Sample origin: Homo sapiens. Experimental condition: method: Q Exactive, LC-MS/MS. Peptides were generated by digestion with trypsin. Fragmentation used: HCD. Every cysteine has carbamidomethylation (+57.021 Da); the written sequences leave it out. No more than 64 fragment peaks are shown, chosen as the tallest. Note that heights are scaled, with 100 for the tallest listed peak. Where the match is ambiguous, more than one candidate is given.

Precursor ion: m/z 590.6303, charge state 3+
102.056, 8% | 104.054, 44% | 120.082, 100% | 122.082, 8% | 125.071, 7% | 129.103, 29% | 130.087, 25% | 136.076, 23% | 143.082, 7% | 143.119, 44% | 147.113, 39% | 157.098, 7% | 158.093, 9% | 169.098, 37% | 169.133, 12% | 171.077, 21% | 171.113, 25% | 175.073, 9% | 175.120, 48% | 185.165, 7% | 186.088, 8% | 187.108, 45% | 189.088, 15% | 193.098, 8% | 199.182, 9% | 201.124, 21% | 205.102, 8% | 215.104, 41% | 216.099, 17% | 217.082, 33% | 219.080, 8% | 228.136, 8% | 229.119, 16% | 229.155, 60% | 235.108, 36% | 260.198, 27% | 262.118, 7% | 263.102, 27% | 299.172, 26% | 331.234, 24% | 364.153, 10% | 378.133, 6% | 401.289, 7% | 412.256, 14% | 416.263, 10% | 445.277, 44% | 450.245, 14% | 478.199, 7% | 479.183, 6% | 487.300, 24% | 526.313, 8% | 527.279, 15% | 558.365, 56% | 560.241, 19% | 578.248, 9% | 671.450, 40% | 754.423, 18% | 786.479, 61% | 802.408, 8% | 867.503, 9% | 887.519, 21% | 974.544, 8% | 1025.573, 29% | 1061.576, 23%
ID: VDFN(deam)TMSSTDLLNALK
Posterior probability: 99%
Competing matches: none in contention
Modified residues: deamidation on N4
Elemental formula: C76H124N18O28S
Theoretical neutral mass: 1768.8553 Da
Precursor error: +7.8 ppm
Share of listed intensity explained: 65%
Bonds covered: 12 of 15
Neutral mass: 1768.869 Da
Fragment annotation: {"M immonium": 104.05, "F immonium": 120.08, "y1-H2O": 129.10, "y1-NH3": 130.09, "y1": 147.11, "NA-CO internal": 158.09, "ST-H2O internal": 171.08, "SS internal": 175.07, "NA internal": 186.09, "a2": 187.11, "ST internal": 189.09, "DL-CO internal": 201.12, "b2": 215.10, "N(deam)T internal": 217.08, "MS internal": 219.08, "LN internal": 228.14, "DL internal": 229.12, "DF-CO internal": 235.11, "y2": 260.20, "DF internal": 263.10, "LNA internal": 299.17, "y3": 331.23, "FN(deam)T internal": 364.15, "DFN(deam) internal": 378.13, "LLNA internal": 412.26, "y4": 445.28, "DFN(deam)T internal": 479.18, "y5": 558.37, "b5-H2O": 560.24, "b5": 578.25, "y6": 671.45, "y7": 786.48, "y8": 887.52, "y9": 974.54, "y10": 1061.58}